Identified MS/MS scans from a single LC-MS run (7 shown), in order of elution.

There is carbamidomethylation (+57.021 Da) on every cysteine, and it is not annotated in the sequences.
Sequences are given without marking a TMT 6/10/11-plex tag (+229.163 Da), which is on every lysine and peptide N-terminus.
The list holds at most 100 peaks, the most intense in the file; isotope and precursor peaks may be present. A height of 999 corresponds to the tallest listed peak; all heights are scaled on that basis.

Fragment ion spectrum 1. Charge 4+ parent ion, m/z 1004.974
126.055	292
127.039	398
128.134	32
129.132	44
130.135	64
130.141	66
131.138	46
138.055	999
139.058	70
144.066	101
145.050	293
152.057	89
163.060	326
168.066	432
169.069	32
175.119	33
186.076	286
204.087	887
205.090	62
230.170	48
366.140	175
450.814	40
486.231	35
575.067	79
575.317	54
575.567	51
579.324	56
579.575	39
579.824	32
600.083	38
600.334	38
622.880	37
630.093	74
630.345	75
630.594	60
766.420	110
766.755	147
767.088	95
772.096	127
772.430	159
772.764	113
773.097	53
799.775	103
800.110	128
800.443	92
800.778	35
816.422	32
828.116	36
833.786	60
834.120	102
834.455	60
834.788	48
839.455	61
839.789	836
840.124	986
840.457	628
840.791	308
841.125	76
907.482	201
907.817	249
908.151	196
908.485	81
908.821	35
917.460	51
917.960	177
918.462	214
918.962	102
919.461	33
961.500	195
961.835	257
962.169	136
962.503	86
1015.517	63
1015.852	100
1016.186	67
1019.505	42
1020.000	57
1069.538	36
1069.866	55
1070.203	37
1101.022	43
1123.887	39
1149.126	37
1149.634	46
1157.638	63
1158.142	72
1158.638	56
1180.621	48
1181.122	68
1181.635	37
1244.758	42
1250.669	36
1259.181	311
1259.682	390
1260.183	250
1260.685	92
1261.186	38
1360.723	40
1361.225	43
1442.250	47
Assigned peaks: 138.055 ox HexNAc fragment | 840.124 Y1^3+ M+1 | 204.087 ox HexNAc | 839.789 Y1^3+ | 840.457 Y1^3+ M+2 | 168.066 ox HexNAc-2H2O | 1259.682 Y1^2+ M+1 | 1259.181 Y1^2+ | 840.791 Y1^3+ M+3 | 186.076 ox HexNAc-H2O | 961.835 Y3^3+ M+1 | 1260.183 Y1^2+ M+2 | 907.817 Y2^3+ M+1 | 907.482 Y2^3+ | 908.151 Y2^3+ M+2 | 961.500 Y3^3+ | 366.140 ox HexHexNAc | 772.430 Y0^3+ M+1 | 962.169 Y3^3+ M+2 | 772.096 Y0^3+ | 772.764 Y0^3+ M+2 | 144.066 ox HexNAc fragment | 1015.852 Y4^3+ M+1 | 1260.685 Y1^2+ M+3 | 962.503 Y3^3+ M+3 | 908.485 Y2^3+ M+3 | 630.345 Y1^4+ M+1 | 630.093 Y1^4+ | 1158.142 Y0^2+ M+1 | 139.058 ox HexNAc fragment M+1 | 1016.186 Y4^3+ M+2 | 130.141 reporter | 130.135 reporter | 1015.517 Y4^3+ | 1157.638 Y0^2+ | 205.090 ox HexNAc M+1 | 630.594 Y1^4+ M+2 | 579.324 Y0^4+ | 1158.638 Y0^2+ M+2 | 1069.866 Y5^3+ M+1 | 773.097 Y0^3+ M+3 | 230.170 tag ion | 131.138 reporter | 129.132 reporter | 1361.225 Y2^2+ M+1 | 1244.758 y9 | 450.814 y6^2+ | 1360.723 Y2^2+ | 579.575 Y0^4+ M+1 | 1070.203 Y5^3+ M+2 | 622.880 y9^2+ | 1069.538 Y5^3+ | 486.231 b8^2+ | 175.119 y1 | 128.134 reporter | 579.824 Y0^4+ M+2 | 169.069 ox HexNAc-2H2O M+1
Best match: SMAGSGHN(HexNAc2Hex8)VSQEAIAIKR, probability 0.90
Molecular formula: C156[13C]8H276N30[15N]2O80S; Intensity explained: 72%; Species: Mus musculus

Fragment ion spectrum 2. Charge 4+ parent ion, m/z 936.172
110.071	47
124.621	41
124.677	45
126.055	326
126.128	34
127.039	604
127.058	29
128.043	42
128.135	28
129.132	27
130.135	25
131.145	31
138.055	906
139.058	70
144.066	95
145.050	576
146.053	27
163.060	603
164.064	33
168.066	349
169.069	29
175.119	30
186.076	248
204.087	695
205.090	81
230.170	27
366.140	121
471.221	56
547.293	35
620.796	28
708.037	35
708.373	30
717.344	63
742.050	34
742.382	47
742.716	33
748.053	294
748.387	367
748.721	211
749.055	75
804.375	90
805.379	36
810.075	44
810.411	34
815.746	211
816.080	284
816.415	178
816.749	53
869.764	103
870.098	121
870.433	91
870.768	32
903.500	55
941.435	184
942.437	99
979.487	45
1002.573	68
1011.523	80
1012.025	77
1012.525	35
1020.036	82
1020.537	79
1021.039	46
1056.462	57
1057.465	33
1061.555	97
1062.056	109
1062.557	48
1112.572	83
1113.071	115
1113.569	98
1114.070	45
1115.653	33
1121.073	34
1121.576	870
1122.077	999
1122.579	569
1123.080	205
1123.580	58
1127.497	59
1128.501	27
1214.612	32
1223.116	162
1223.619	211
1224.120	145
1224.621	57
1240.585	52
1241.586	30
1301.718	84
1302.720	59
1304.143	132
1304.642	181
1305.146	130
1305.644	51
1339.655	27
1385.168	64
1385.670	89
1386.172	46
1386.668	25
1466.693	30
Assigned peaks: 1122.077 Y1^2+ M+1 | 138.055 ox HexNAc fragment | 1121.576 Y1^2+ | 204.087 ox HexNAc | 1122.579 Y1^2+ M+2 | 748.387 Y1^3+ M+1 | 168.066 ox HexNAc-2H2O | 748.053 Y1^3+ | 816.080 Y2^3+ M+1 | 186.076 ox HexNAc-H2O | 1223.619 Y2^2+ M+1 | 815.746 Y2^3+ | 748.721 Y1^3+ M+2 | 1123.080 Y1^2+ M+3 | 941.435 y8 | 1304.642 Y3^2+ M+1 | 816.415 Y2^3+ M+2 | 1223.116 Y2^2+ | 1224.120 Y2^2+ M+2 | 1304.143 Y3^2+ | 1305.146 Y3^2+ M+2 | 870.098 Y3^3+ M+1 | 366.140 ox HexHexNAc | 869.764 Y3^3+ | 942.437 y8 M+1 | 144.066 ox HexNAc fragment | 870.433 Y3^3+ M+2 | 804.375 y7 | 1385.670 Y4^2+ M+1 | 1020.036 Y0^2+ | 205.090 ox HexNAc M+1 | 1020.537 Y0^2+ M+1 | 749.055 Y1^3+ M+3 | 139.058 ox HexNAc fragment M+1 | 1385.168 Y4^2+ | 717.344 y6 | 1127.497 y10 | 1056.462 y9 | 1224.621 Y2^2+ M+3 | 471.221 y8^2+ | 816.749 Y2^3+ M+3 | 1240.585 y11 | 1305.644 Y3^2+ M+3 | 110.071 immonium H | 1021.039 Y0^2+ M+2 | 1386.172 Y4^2+ M+2 | 805.379 y7 M+1 | 126.128 reporter | 1057.465 y9 M+1 | 870.768 Y3^3+ M+3 | 131.145 reporter | 175.119 y1 | 1241.586 y11 M+1 | 169.069 ox HexNAc-2H2O M+1 | 128.135 reporter | 620.796 y11^2+ | 1128.501 y10 M+1 | 230.170 tag ion | 1339.655 y12 | 129.132 reporter | 1386.668 Y4^2+ M+3 | 130.135 reporter
Best match: N(HexNAc2Hex8)ISGVVLADHSGSFHNR, probability 0.90
Molecular formula: C149[13C]4H246N29[15N]O77; Intensity explained: 72%; Species: Mus musculus

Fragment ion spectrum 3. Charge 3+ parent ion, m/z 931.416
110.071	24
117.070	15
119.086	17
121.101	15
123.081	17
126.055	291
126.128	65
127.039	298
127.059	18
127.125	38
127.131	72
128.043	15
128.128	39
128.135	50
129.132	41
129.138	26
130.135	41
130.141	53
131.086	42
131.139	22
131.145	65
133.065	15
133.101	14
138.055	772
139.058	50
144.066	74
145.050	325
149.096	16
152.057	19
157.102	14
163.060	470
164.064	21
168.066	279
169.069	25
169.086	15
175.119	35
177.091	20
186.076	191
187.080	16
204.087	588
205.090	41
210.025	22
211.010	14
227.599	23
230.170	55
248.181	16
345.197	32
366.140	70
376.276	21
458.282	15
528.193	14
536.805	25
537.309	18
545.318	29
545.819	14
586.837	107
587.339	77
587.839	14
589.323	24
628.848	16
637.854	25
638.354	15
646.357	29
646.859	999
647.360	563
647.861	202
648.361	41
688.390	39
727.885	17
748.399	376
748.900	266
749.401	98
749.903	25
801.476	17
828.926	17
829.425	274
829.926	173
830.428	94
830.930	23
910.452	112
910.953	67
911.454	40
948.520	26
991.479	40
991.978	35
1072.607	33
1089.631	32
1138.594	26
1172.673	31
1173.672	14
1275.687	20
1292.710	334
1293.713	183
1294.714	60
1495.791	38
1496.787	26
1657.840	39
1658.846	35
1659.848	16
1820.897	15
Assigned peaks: 646.859 Y1^2+ | 138.055 ox HexNAc fragment | 204.087 ox HexNAc | 647.360 Y1^2+ M+1 | 748.399 Y2^2+ | 1292.710 Y1 | 168.066 ox HexNAc-2H2O | 829.425 Y3^2+ | 748.900 Y2^2+ M+1 | 647.861 Y1^2+ M+2 | 186.076 ox HexNAc-H2O | 1293.713 Y1 M+1 | 829.926 Y3^2+ M+1 | 910.452 Y4^2+ | 749.401 Y2^2+ M+2 | 830.428 Y3^2+ M+2 | 144.066 ox HexNAc fragment | 127.131 reporter | 366.140 ox HexHexNAc | 910.953 Y4^2+ M+1 | 126.128 reporter | 131.145 reporter | 1294.714 Y1 M+2 | 230.170 tag ion | 130.141 reporter | 128.135 reporter | 139.058 ox HexNAc fragment M+1 | 648.361 Y1^2+ M+3 | 130.135 reporter | 129.132 reporter | 205.090 ox HexNAc M+1 | 911.454 Y4^2+ M+2 | 991.479 Y5^2+ | 1657.840 Y3 | 128.128 reporter | 688.390 b4 | 127.125 reporter | 1495.791 Y2 | 175.119 y1 | 991.978 Y5^2+ M+1 | 1658.846 Y3 M+1 | 1089.631 Y0 | 345.197 b1 | 545.318 Y0^2+ | 129.138 reporter | 1496.787 Y2 M+1 | 749.903 Y2^2+ M+3 | 169.069 ox HexNAc-2H2O M+1 | 589.323 b3 | 830.930 Y3^2+ M+3 | 131.139 reporter | 801.476 b5 | 187.080 ox HexNAc-H2O M+1 | 1659.848 Y3 M+2 | 458.282 b2 | 528.193 ox Hex2HexNAc | 545.819 Y0^2+ M+1
Best match: DLMVINR plus an N-glycan near 1703 Da; its composition is open, probability 0.90

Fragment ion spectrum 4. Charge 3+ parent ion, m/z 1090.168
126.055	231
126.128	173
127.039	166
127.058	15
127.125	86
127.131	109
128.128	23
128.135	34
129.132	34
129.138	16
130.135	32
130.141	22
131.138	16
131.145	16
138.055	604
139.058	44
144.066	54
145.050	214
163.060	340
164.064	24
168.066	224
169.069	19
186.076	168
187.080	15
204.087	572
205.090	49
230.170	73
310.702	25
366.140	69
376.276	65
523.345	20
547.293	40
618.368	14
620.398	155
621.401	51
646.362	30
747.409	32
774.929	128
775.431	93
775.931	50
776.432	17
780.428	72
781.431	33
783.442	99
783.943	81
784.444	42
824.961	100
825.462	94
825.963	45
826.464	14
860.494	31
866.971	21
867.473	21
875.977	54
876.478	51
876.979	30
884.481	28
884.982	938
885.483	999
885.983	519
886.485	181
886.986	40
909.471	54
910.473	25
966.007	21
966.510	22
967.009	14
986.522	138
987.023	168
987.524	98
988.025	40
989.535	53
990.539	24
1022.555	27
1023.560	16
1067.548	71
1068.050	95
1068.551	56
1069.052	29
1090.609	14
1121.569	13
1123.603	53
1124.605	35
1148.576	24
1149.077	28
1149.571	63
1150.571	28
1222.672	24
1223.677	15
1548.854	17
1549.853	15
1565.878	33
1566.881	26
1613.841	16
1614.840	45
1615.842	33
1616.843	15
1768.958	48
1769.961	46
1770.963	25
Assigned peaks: 885.483 Y1^2+ M+1 | 884.982 Y1^2+ | 138.055 ox HexNAc fragment | 204.087 ox HexNAc | 885.983 Y1^2+ M+2 | 168.066 ox HexNAc-2H2O | 886.485 Y1^2+ M+3 | 126.128 reporter | 987.023 Y2^2+ M+1 | 186.076 ox HexNAc-H2O | 620.398 y3 | 986.522 Y2^2+ | 127.131 reporter | 783.442 Y0^2+ | 987.524 Y2^2+ M+2 | 1068.050 Y3^2+ M+1 | 127.125 reporter | 783.943 Y0^2+ M+1 | 230.170 tag ion | 780.428 y4 | 1067.548 Y3^2+ | 366.140 ox HexHexNAc | 376.276 y1 | 1149.571 Y4^2+ M+2 | 1068.551 Y3^2+ M+2 | 144.066 ox HexNAc fragment | 909.471 y5 | 1123.603 y7 | 621.401 y3 M+1 | 205.090 ox HexNAc M+1 | 1768.958 Y1 | 1769.961 Y1 M+1 | 139.058 ox HexNAc fragment M+1 | 784.444 Y0^2+ M+2 | 988.025 Y2^2+ M+3 | 1124.605 y7 M+1 | 128.135 reporter | 129.132 reporter | 1565.878 Y0 | 781.431 y4 M+1 | 130.135 reporter | 1069.052 Y3^2+ M+3 | 1149.077 Y4^2+ M+1 | 1022.555 y6 | 1566.881 Y0 M+1 | 310.702 y3^2+ | 910.473 y5 M+1 | 1770.963 Y1 M+2 | 1222.672 y8 | 1148.576 Y4^2+ | 128.128 reporter | 130.141 reporter | 523.345 y2 | 169.069 ox HexNAc-2H2O M+1 | 129.138 reporter | 131.138 reporter | 131.145 reporter | 1023.560 y6 M+1 | 1223.677 y8 M+1 | 187.080 ox HexNAc-H2O M+1
Best match: NVTIECPFK, glycosylated (about 1703 Da of glycan, composition uncertain), probability 0.90

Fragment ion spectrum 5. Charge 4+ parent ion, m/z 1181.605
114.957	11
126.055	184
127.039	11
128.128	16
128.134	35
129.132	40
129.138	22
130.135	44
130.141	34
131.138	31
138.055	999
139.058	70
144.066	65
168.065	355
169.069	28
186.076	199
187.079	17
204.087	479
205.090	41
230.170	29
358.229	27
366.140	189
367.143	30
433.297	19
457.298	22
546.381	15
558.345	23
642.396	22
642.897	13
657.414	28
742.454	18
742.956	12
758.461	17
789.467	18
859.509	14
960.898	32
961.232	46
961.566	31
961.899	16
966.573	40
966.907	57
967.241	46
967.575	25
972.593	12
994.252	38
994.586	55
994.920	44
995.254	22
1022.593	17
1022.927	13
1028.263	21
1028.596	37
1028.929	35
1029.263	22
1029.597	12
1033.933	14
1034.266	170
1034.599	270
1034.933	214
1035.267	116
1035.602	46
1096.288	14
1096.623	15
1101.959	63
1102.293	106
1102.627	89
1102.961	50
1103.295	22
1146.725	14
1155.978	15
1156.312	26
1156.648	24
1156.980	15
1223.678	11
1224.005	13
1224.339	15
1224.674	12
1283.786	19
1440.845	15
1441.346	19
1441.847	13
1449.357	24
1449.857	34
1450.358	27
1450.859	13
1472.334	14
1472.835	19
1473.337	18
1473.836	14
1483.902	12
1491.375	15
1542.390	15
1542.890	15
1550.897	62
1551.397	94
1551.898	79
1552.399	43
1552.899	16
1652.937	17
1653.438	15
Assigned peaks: 138.055 ox HexNAc fragment | 204.087 ox HexNAc | 168.065 ox HexNAc-2H2O | 1034.599 Y1^3+ M+1 | 1034.933 Y1^3+ M+2 | 186.076 ox HexNAc-H2O | 366.140 ox HexHexNAc | 1034.266 Y1^3+ | 1035.267 Y1^3+ M+3 | 1102.293 Y2^3+ M+1 | 1551.397 Y1^2+ M+1 | 1102.627 Y2^3+ M+2 | 1551.898 Y1^2+ M+2 | 139.058 ox HexNAc fragment M+1 | 144.066 ox HexNAc fragment | 1101.959 Y2^3+ | 1550.897 Y1^2+ | 966.907 Y0^3+ M+1 | 1102.961 Y2^3+ M+3 | 967.241 Y0^3+ M+2 | 130.135 reporter | 1552.399 Y1^2+ M+3 | 205.090 ox HexNAc M+1 | 966.573 Y0^3+ | 129.132 reporter | 128.134 reporter | 130.141 reporter | 1449.857 Y0^2+ M+1 | 131.138 reporter | 367.143 ox HexHexNAc M+1 | 230.170 tag ion | 169.069 ox HexNAc-2H2O M+1 | 657.414 b4 | 1450.358 Y0^2+ M+2 | 358.229 b1 | 1156.312 Y3^3+ M+1 | 967.575 Y0^3+ M+3 | 1449.357 Y0^2+ | 1156.648 Y3^3+ M+2 | 558.345 b3 | 457.298 b2 | 129.138 reporter | 642.396 y7^2+ | 433.297 y2 | 1283.786 y7 | 789.467 y5 | 742.454 y9^2+ | 758.461 b5 | 187.079 ox HexNAc-H2O M+1 | 128.128 reporter | 1155.978 Y3^3+ | 1156.980 Y3^3+ M+3 | 546.381 y3 | 1146.725 y6 | 859.509 b6 | 642.897 y7^2+ M+1 | 1450.859 Y0^2+ M+3 | 1483.902 y9 | 742.956 y9^2+ M+1 | 972.593 b7
Best match: QVTVTTLNTNISIHKNEIGK with an N-glycan of about 1826 Da, composition not settled, probability 0.90

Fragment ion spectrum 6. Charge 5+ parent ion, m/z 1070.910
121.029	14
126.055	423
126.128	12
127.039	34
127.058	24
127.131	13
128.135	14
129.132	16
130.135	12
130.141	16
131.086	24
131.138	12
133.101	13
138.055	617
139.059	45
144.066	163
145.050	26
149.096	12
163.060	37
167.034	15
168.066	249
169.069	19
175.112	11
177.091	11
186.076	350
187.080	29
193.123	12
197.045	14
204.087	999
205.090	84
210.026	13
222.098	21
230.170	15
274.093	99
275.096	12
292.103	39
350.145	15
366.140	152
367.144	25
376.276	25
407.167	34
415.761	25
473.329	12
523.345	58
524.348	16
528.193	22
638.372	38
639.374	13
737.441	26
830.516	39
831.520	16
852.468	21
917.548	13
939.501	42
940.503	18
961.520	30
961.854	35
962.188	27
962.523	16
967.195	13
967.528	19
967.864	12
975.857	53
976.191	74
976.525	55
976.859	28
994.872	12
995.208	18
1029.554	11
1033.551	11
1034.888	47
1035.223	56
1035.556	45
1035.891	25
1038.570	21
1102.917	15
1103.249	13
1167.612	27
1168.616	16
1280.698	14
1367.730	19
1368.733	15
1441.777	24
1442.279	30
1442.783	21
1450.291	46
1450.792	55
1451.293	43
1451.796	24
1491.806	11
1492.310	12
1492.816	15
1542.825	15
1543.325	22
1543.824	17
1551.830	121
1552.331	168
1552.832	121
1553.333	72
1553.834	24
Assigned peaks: 204.087 ox HexNAc | 138.055 ox HexNAc fragment | 186.076 ox HexNAc-H2O | 168.066 ox HexNAc-2H2O | 1552.331 Y1^2+ M+1 | 144.066 ox HexNAc fragment | 366.140 ox HexHexNAc | 1552.832 Y1^2+ M+2 | 1551.830 Y1^2+ | 274.093 ox NeuAc-H2O | 205.090 ox HexNAc M+1 | 1553.333 Y1^2+ M+3 | 523.345 y2 | 1035.223 Y1^3+ M+1 | 1450.792 Y0^2+ M+1 | 1034.888 Y1^3+ | 1450.291 Y0^2+ | 1035.556 Y1^3+ M+2 | 139.059 ox HexNAc fragment M+1 | 1451.293 Y0^2+ M+2 | 939.501 y6 | 830.516 b3 | 292.103 ox NeuAc | 638.372 y3 | 187.080 ox HexNAc-H2O M+1 | 1167.612 y8 | 737.441 y4 | 376.276 y1 | 367.144 ox HexHexNAc M+1 | 1035.891 Y1^3+ M+3 | 415.761 b3^2+ | 1451.796 Y0^2+ M+3 | 528.193 ox Hex2HexNAc | 1038.570 y7 | 852.468 y5 | 967.528 Y0^3+ M+1 | 169.069 ox HexNAc-2H2O M+1 | 1367.730 y10 | 940.503 y6 M+1 | 831.520 b3 M+1 | 1168.616 y8 M+1 | 129.132 reporter | 524.348 y2 M+1 | 130.141 reporter | 230.170 tag ion | 1368.733 y10 M+1 | 128.135 reporter | 1280.698 y9 | 917.548 b4 | 967.195 Y0^3+ | 639.374 y3 M+1 | 127.131 reporter | 967.864 Y0^3+ M+2 | 275.096 ox NeuAc-H2O M+1 | 130.135 reporter | 131.138 reporter | 126.128 reporter
Best match: KQDSPQYNLSIEVSDVDFK carrying about 2450 Da of N-glycan of unsettled composition, taking the precursor as the M+1 isotope peak, probability 0.90

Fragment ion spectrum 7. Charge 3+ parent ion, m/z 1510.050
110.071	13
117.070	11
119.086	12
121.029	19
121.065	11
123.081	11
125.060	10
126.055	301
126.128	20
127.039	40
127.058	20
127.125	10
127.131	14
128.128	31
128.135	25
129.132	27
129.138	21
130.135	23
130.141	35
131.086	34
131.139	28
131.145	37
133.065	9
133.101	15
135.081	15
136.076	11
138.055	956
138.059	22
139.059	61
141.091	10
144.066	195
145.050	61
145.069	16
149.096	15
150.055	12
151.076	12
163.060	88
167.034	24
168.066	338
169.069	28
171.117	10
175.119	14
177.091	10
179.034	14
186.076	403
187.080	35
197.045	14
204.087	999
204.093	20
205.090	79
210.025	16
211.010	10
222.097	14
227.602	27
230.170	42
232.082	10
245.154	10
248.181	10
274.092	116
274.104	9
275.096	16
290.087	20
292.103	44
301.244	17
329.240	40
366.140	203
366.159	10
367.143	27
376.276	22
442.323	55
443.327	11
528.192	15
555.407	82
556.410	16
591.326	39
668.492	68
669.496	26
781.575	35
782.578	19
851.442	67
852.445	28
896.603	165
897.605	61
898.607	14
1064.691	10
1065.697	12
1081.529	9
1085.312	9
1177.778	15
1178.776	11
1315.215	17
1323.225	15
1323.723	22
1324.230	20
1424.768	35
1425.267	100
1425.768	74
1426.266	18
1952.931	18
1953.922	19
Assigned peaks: 204.087 ox HexNAc | 138.055 ox HexNAc fragment | 186.076 ox HexNAc-H2O | 168.066 ox HexNAc-2H2O | 366.140 ox HexHexNAc | 144.066 ox HexNAc fragment | 896.603 b6 | 274.092 ox NeuAc-H2O | 1425.267 Y1^2+ M+1 | 555.407 b3 | 205.090 ox HexNAc M+1 | 1425.768 Y1^2+ M+2 | 668.492 b4 | 851.442 y7 | 139.059 ox HexNAc fragment M+1 | 897.605 b6 M+1 | 442.323 b2 | 292.103 ox NeuAc | 230.170 tag ion | 329.240 b1 | 591.326 y5 | 131.145 reporter | 781.575 b5 | 187.080 ox HexNAc-H2O M+1 | 130.141 reporter | 1424.768 Y1^2+ | 128.128 reporter | 852.445 y7 M+1 | 131.139 reporter | 169.069 ox HexNAc-2H2O M+1 | 367.143 ox HexHexNAc M+1 | 129.132 reporter | 669.496 b4 M+1 | 128.135 reporter | 130.135 reporter | 1323.723 Y0^2+ M+1 | 129.138 reporter | 126.128 reporter | 1324.230 Y0^2+ M+2 | 782.578 b5 M+1 | 1426.266 Y1^2+ M+3 | 301.244 a1 | 556.410 b3 M+1 | 275.096 ox NeuAc-H2O M+1 | 145.069 ox HexNAc fragment M+1 | 1323.225 Y0^2+ | 528.192 ox Hex2HexNAc | 1177.778 b9 | 898.607 b6 M+2 | 127.131 reporter | 175.119 y1 | 1065.697 b8 M+1 | 1178.776 b9 M+1 | 136.076 immonium Y | 443.327 b2 M+1 | 127.125 reporter | 1064.691 b8
Best match: VILILDPAISGNETEPYPAFTR with an N-glycan of about 1882 Da, composition not settled, taking the precursor as the M+1 isotope peak, probability 0.90

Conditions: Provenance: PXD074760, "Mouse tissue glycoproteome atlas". Organism of origin: Mus musculus. Conditions of this sample: strain: C57BL/6N; material: small intestine; extract: glycopeptide enriched (ZIC-HILIC); sex: 5 male and 5 female mice plus pooled reference in one TMT set. Proteins were proteolysed with trypsin. The peptide ions were fragmented by HCD; the mass spectrometer was Orbitrap Exploris 240.